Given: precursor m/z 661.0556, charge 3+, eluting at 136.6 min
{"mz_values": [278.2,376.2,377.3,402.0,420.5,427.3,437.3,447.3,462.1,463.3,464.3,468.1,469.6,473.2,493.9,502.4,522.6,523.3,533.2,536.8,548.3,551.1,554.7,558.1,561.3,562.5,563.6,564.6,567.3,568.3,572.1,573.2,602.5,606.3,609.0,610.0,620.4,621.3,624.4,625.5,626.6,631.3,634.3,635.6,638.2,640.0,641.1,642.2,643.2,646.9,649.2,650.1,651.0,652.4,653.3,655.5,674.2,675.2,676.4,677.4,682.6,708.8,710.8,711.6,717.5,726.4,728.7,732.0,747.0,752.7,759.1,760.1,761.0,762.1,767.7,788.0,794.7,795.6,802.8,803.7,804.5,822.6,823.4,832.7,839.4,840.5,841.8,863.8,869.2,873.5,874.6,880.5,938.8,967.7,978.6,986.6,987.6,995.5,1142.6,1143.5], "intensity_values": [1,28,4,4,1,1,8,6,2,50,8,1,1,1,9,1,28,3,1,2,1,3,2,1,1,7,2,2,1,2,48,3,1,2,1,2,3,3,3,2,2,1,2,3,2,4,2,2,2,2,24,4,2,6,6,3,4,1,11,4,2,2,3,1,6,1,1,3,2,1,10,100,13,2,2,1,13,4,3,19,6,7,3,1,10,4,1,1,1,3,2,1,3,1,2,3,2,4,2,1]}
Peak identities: 376.2 [y1 +K[+229.1629]], 463.3 [y2 +S], 562.5 [y3 +V], 676.4 [y4 +N], 839.4 [y5 +Y], 995.5 [y7 +GV], 640.0 [y10++ +VAL], 873.5 [b6], 986.6 [b7 +L], 493.9 [b7++], 522.6 [b8++ +G], 572.1 [b9++ +V], 760.1 [b12++ +YNV], 803.7 [b13++ +S], 794.7 [b13-H2O++ or y13++], 377.3 [y1 13C], 464.3 [y2 13C], 563.6 [y3 13C], 677.4 [y4 13C], 840.5 [y5 13C], 874.6 [b6 13C], 987.6 [b7 13C]
Possible peptides: {"[+229.1629]-YNPVVALGVYNVSK[+229.1629]": 0.99}
Modifications: a TMT 6/10/11-plex tag on the N-terminus and a TMT 6/10/11-plex tag on K14 | Chemical formula: C87[13C]8H151N19[15N]2O24 | Theoretical neutral mass: 1980.1450 Da | Error: -0.0 ppm | Intensity explained: 62% | Bonds covered: 9 of 13 | Protein: Dehydrogenase/reductase SDR family member 2, mitochondrial (DHRS2, Q13268) | Protein positions: 176-189 | Species: Homo sapiens | Measured neutral mass: 1980.145 Da | Residues whose order the peaks leave open: Y1-V4, V5-A6

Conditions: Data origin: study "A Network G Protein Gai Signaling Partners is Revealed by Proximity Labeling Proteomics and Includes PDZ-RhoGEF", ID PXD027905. The material is from Homo sapiens. Proteolytic enzyme: trypsin. Fragmentation: CID; instrument: Orbitrap Fusion. Expect fragment mass errors of up to 0.5 m/z.